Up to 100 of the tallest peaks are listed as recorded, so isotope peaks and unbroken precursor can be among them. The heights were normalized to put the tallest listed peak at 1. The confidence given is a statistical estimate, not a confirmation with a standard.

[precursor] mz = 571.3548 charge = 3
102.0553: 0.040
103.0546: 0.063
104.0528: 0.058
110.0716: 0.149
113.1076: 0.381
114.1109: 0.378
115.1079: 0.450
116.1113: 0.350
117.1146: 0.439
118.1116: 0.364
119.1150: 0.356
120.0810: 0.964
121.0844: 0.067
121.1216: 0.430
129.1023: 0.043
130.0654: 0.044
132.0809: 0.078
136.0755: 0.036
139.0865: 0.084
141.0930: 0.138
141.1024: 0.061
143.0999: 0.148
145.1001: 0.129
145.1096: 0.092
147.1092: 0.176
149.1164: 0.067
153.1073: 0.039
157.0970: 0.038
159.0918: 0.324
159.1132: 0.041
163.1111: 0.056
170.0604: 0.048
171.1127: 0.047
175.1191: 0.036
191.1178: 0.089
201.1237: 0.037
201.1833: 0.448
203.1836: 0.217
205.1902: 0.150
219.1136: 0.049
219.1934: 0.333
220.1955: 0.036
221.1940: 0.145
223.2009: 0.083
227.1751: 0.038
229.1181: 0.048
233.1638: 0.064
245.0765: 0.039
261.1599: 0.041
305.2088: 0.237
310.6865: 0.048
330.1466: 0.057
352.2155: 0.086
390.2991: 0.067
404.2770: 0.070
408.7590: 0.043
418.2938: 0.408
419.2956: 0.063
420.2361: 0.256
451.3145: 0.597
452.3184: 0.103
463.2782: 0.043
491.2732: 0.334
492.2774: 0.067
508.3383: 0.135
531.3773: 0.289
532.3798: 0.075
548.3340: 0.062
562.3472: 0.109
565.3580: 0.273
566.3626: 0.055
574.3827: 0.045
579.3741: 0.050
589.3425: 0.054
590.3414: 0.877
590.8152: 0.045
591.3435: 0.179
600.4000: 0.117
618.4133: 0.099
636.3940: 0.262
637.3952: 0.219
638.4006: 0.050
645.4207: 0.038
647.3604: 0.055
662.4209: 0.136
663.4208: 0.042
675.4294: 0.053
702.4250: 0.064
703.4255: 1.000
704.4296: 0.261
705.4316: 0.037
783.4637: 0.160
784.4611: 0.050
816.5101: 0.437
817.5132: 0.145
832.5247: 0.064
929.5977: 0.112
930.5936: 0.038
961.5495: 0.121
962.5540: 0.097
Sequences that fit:
  [iTRAQ8plex]-DAVLLLFANK[iTRAQ8plex] | 99%
Mods: an iTRAQ 8-plex tag on the N-terminus and an iTRAQ 8-plex tag on K10
Precursor error: -4.0 ppm
Bond coverage: 9 of 9
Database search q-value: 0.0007
Stretches of unproven order: none
Identified fragments:
113.11: reporter ion
114.11: reporter ion
115.11: reporter ion
116.11: reporter ion
117.11: reporter ion
118.11: reporter ion
119.12: reporter ion
121.12: reporter ion
305.21: intact tag
420.24: b1+
451.31: y1+
452.32: y1+ isotope
463.28: a2+
491.27: b2+
492.28: b2+ isotope
548.33: y2-NH3+
562.35: a3+
565.36: y2+
566.36: y2+ isotope
590.34: b3+
591.34: b3+ isotope
636.39: y3+
637.40: y3+ isotope
638.40: y3+ 2nd isotope
675.43: a4+
703.43: b4+
704.43: b4+ isotope
705.43: b4+ 2nd isotope
783.46: y4+
784.46: y4+ isotope
816.51: b5+
817.51: b5+ isotope
929.60: b6+
930.59: b6+ isotope

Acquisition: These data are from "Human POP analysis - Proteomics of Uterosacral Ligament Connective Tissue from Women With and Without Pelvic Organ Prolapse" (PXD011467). The sample material stems from Homo sapiens. Protease for the digest: trypsin. Instrument for these spectra: Q Exactive.